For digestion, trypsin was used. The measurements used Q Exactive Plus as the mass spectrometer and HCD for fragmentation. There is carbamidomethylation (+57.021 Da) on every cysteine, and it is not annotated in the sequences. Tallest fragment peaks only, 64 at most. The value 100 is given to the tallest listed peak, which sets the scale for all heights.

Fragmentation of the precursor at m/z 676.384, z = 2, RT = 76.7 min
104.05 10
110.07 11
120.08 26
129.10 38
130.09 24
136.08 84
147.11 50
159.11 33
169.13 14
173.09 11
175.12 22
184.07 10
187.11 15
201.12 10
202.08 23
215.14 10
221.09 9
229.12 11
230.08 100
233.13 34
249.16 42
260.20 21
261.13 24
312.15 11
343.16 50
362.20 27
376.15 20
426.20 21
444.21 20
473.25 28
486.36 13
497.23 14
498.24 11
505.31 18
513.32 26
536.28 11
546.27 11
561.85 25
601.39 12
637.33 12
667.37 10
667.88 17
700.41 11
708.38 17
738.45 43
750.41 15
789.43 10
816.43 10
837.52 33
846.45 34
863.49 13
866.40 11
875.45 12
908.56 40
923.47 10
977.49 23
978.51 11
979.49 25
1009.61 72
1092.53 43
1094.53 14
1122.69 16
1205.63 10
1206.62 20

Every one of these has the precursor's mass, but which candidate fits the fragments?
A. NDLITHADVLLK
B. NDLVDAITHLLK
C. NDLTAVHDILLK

Option C: NDLTAVHDILLK.

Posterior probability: 0.99
Peak identities: [(110.07, "imm(H)"), (129.10, "y_1-H2O"), (130.09, "y_1-NH3"), (147.11, "y_1"), (173.09, "internal TA"), (201.12, "internal DL-CO"), (202.08, "a_2"), (215.14, "internal LT"), (229.12, "internal DL"), (230.08, "b_2"), (260.20, "y_2"), (343.16, "b_3"), (426.20, "b_4-H2O"), (444.21, "b_4"), (486.36, "y_4"), (497.23, "b_5-H2O"), (505.31, "y_9²⁺"), (561.85, "y_10²⁺"), (601.39, "y_5"), (667.37, "p-H2O²⁺"), (667.88, "p-NH3²⁺"), (738.45, "y_6"), (837.52, "y_7"), (866.40, "b_8"), (908.56, "y_8"), (979.49, "b_9"), (1009.61, "y_9"), (1122.69, "y_10")]